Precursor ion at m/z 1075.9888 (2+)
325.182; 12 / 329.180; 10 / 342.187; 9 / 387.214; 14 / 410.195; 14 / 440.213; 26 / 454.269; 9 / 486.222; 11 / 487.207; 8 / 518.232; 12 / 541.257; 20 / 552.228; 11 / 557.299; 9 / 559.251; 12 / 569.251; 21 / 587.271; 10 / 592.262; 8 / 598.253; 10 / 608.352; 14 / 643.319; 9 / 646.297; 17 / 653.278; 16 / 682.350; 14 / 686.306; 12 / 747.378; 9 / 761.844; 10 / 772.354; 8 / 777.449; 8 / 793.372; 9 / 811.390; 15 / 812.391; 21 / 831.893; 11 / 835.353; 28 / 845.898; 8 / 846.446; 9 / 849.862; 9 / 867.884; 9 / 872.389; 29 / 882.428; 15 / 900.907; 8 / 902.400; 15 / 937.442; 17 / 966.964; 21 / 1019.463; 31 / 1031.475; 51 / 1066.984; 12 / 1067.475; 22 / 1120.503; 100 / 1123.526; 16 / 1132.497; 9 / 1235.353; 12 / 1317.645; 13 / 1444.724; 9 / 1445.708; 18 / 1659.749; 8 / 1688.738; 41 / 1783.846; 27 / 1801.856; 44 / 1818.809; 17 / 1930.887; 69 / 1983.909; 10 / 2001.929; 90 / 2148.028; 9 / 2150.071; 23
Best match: APHPDQPEFTPVQDELEAM
Est. probability: 99%
Modifications: none
Precursor mass error: +0.2 ppm
Share of listed intensity explained: 54%
Source protein: Collagen alpha-1(XIV) chain (COL14A1, Q05707)
Position in protein: 1771-1789
Measured neutral mass: 2149.963 Da
Peptide ends: one end was not made by the enzyme
Order taken from the database: A1-D5, P7-E8, P11-V12, Q13-D14
Explained peaks: int. PVQD at 440.213 | int. QDEL at 486.222 | int. DELE at 487.207 | b5 at 518.232 | y5 at 592.262 | b6 at 646.297 | y7 at 835.353 | b8 at 872.389 | b9 at 1019.463 | y9 at 1031.475 | prec-H2O^2 at 1066.984 | prec-NH3^2 at 1067.475 | b10 at 1120.503 | y10 at 1132.497 | b15 at 1688.738 | b16-H2O at 1783.846 | b16 at 1801.856 | b17 at 1930.887 | b18-H2O at 1983.909 | b18 at 2001.929

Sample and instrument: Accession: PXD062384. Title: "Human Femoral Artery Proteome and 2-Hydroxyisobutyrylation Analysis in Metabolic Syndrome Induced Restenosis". The analysed material came from Homo sapiens. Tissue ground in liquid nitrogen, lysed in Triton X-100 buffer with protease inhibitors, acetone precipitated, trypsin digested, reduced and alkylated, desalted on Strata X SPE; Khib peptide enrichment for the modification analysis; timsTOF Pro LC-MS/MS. Digestion: trypsin. Instrument of acquisition: timsTOF Pro. The software merged each recognised isotope cluster into one peak at charge 1.